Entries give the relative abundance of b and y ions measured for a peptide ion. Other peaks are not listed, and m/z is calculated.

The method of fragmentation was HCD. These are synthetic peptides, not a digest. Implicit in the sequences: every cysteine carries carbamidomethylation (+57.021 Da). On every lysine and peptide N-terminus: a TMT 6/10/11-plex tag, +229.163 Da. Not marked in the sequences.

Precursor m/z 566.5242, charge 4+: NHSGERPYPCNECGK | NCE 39
(241.14 140) (b2++)
(284.66 40) (b3++)
(297.17 40) (y3++)
(304.16 80) (b6+++)
(313.17 20) (b4++)
(344.21 210) (b1)
(376.28 310) (y1)
(377.69 30) (b5++)
(390.87 120) (b8+++)
(423.22 80) (b9+++)
(433.30 999) (y2)
(455.74 160) (b6++)
(481.27 110) (b2)
(504.26 60) (b7++)
(568.30 40) (b3)
(585.80 689) (b8++)
(593.33 490) (y3)
(634.32 50) (b9++)
(714.34 150) (b10++)
(722.37 80) (y4)
(754.37 60) (b5)
(755.36 40) (y10++)
(771.36 270) (b11++)
(835.88 70) (b12++)
(836.41 80) (y5)
(910.47 30) (b6)

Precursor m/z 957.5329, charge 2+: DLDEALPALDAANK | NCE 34
(345.20 569) (b1)
(376.28 430) (y1)
(458.28 230) (b2)
(490.32 380) (y2)
(514.80 30) (y8++)
(561.36 240) (y3)
(571.34 10) (y9++)
(573.31 979) (b3)
(632.39 829) (y4)
(702.35 539) (b4)
(747.42 220) (y5)
(773.39 999) (b5)
(860.50 110) (y6)
(886.47 959) (b6)
(931.54 60) (y7)
(983.52 40) (b7)
(1028.59 919) (y8)
(1054.56 80) (b8)
(1141.68 120) (y9)
(1167.65 40) (b9)
(1212.71 60) (y10)
(1282.67 100) (b10)
(1341.76 80) (y11)
(1353.71 10) (b11)
(1424.75 10) (b12)
(1456.78 20) (y12)
(1569.87 10) (y13)

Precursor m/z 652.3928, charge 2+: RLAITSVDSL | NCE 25
(132.10 10) (y1)
(219.13 60) (y2)
(334.16 20) (y3)
(392.77 10) (b5++)
(436.28 40) (b6++)
(485.82 100) (b7++)
(543.33 999) (b8++)
(586.85 300) (b9++)
(683.48 30) (b4)
(784.52 10) (b5)
(871.56 10) (b6)
(970.62 40) (b7)
(1085.65 40) (b8)